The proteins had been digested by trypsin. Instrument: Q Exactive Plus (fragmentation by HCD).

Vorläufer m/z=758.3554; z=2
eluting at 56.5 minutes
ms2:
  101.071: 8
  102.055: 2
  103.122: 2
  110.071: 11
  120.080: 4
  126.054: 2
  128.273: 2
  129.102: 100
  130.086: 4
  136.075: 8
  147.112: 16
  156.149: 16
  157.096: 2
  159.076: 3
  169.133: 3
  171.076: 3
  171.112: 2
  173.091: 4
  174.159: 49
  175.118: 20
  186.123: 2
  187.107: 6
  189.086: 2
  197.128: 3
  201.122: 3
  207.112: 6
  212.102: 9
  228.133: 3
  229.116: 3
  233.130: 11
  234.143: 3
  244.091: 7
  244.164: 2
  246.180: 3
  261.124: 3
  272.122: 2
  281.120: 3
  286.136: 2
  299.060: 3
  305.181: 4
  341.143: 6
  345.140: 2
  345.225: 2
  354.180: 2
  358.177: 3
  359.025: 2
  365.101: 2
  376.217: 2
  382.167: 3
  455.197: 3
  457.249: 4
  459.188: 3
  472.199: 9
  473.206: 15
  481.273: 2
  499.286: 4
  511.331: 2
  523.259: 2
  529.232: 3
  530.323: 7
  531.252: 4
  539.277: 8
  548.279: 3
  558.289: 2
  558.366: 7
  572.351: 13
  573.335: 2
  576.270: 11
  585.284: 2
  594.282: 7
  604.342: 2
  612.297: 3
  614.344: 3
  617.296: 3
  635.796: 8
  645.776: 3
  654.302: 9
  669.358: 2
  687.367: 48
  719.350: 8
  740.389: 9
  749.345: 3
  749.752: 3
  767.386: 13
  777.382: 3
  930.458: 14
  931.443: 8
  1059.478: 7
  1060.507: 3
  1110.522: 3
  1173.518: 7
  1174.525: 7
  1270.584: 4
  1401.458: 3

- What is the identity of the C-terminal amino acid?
  Lysine [K].

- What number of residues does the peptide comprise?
  Number of residues: 14.

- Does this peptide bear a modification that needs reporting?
  No, none to report.

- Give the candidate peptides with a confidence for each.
  TGSPNEYIDYAASK
Match confidence: 99%

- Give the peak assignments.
  y1: 147.112
y2: 234.143
y3: 305.181
y4: 376.217
y5: 539.277
y6: 654.302
y7: 767.386
y8: 930.458
y11: 1270.584
y11++: 635.796
b2: 159.076
y1-H2O: 129.102
y1-NH3: 130.086
p-H2O++: 749.345
E immonium: 102.055
Y immonium: 136.075